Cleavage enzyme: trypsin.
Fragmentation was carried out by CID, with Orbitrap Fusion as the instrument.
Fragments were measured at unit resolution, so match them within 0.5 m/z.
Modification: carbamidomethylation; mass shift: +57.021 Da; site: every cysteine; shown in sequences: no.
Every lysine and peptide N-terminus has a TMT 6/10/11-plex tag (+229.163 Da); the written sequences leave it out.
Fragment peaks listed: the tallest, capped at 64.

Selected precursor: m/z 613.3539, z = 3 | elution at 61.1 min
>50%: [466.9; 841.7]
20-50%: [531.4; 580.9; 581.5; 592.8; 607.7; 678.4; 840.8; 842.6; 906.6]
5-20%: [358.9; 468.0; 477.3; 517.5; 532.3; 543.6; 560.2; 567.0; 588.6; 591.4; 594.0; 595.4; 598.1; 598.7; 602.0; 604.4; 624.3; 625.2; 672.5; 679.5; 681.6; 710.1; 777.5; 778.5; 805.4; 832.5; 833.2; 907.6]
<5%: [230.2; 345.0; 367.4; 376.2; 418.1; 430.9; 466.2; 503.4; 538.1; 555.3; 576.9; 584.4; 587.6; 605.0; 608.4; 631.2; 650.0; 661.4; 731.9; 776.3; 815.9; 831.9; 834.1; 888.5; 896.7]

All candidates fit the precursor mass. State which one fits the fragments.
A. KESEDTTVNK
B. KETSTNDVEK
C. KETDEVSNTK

KETDEVSNTK, candidate C. Matching the b and y ions to the spectrum gives 7 for A, 9 for B and 14 for C.

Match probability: 0.99
Fragment annotation:
358.9 → b2++
376.2 → y1
466.9 → b4++
477.3 → y2
531.4 → b5++
580.9 → b6++
587.6 → b1
591.4 → y3
607.7 → precursor-H2O+++
661.4 → y4-NH3
678.4 → y4
679.5 → y4 M+1
681.6 → b8++
731.9 → b9++
777.5 → y5
906.6 → y6
907.6 → y6 M+1